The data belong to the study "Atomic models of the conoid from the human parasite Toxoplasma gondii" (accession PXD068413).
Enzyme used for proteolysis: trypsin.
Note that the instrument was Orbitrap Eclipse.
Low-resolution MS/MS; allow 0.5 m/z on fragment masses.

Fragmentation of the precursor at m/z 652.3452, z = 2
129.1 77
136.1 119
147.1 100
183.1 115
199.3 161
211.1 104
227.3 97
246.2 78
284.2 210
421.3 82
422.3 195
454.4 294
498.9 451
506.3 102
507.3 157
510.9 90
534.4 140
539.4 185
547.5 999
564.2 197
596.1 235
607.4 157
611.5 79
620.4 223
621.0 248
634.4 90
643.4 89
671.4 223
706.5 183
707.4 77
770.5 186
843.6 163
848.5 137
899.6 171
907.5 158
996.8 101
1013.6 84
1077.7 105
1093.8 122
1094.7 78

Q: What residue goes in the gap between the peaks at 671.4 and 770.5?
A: For a gap of 99.1, the match is valine (V), with residue mass 99.1.

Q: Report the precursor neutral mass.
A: 1302.676 Da, obtained as 2 × (m/z − 1.00728).

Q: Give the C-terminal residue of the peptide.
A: R, that is, arginine.

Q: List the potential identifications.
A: ILGLHVADYM[+15.9949]R [99%]

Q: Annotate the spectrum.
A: 454.4 -> y7++, 596.1 -> y10++, 671.4 -> y5, 284.2 -> b3, 770.5 -> y6, 539.4 -> y9++, 199.3 -> a2, 907.5 -> y7, 534.4 -> b5, 136.1 -> imm Y, 1077.7 -> y9, 227.3 -> b2, 510.9 -> y8++, 643.4 -> precursor-H2O++